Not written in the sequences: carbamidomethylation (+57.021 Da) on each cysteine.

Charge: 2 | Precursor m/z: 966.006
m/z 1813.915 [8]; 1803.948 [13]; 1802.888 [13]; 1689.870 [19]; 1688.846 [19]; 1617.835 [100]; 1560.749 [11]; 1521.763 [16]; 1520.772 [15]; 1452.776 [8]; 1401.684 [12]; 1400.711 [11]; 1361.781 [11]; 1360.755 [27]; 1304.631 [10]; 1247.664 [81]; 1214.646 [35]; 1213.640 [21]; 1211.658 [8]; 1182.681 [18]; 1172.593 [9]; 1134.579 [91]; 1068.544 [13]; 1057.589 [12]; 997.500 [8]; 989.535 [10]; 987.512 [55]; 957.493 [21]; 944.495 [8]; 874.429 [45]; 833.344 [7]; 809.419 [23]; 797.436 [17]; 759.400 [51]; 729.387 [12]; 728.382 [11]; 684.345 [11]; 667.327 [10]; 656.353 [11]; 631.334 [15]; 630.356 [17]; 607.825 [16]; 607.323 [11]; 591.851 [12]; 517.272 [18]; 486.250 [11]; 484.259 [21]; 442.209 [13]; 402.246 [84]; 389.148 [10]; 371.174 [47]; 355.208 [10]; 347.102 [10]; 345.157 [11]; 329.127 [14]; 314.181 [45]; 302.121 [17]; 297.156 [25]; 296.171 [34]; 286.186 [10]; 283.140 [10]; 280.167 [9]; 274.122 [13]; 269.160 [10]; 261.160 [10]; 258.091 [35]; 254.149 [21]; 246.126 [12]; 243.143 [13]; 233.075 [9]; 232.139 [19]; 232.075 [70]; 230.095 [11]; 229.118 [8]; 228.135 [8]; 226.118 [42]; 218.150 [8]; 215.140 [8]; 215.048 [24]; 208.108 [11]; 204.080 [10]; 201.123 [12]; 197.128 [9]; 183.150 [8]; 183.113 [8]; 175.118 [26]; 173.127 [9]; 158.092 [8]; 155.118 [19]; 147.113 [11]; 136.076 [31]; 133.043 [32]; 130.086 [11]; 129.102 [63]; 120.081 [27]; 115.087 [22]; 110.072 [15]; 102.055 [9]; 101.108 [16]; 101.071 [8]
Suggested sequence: KNAPCILFIDEIDAVGR (prob. 0.99)
Modifications: only the fixed ones; Molecular formula: C85H139N23O26S; Bonds covered: 15 of 16; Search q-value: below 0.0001; Protein: Mitochondrial inner membrane m-AAA protease component AFG3L2 (Afg3l2, Q8JZQ2); Stretches of unproven order: A14-V15
Fragment assignments: 175.118 y1+, 232.139 y2+, 402.246 y4+, 517.272 y5+, 630.356 y6+, 759.400 y7+, 874.429 y8+, 987.512 y9+, 1134.579 y10+, 1247.664 y11+, 1360.755 y12+, 1520.772 y13+, 1617.835 y14+, 809.419 y14++, 1688.846 y15+, 1802.888 y16+, 243.143 b2+, 314.181 b3+, 684.345 b6+, 797.436 b7+, 944.495 b8+, 1057.589 b9+, 1172.593 b10+, 158.092 y1-NH3+, 226.118 b2-NH3+, 296.171 b3-H2O+, 297.156 b3-NH3+, 667.327 b6-NH3+, 101.108 a1+, 286.186 a3+, 656.353 a6+, 957.493 parent-NH3++, 201.123 internal ID-CO, 228.135 internal AVG, 229.118 internal ID, 230.095 internal PC-CO, 246.126 internal CI-CO, 258.091 internal PC, 261.160 internal LF, 274.122 internal CI, 283.140 internal NAP, 329.127 internal APC, 371.174 internal PCI, 442.209 internal APCI, 484.259 internal PCIL, 102.055 imm E, 120.081 imm F, 133.043 imm C(cam), 1521.763 y13+ iso1
Probable second peptide in the scan: ACIENGTSCIDICGEPQFLELMHAK (3+), giving 147.113 y1+, 218.150 y2+, 232.075 b2+, 345.157 b3+, 355.208 y3+, 486.250 y4+, 833.344 b8+, 1213.640 y10+

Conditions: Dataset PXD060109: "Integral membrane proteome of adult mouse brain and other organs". Organism: Mus musculus. Sample details: genotype: wild type; material: heart; extract: integral membrane fraction (carbonate-extracted); time: adult. Protease for the digest: trypsin.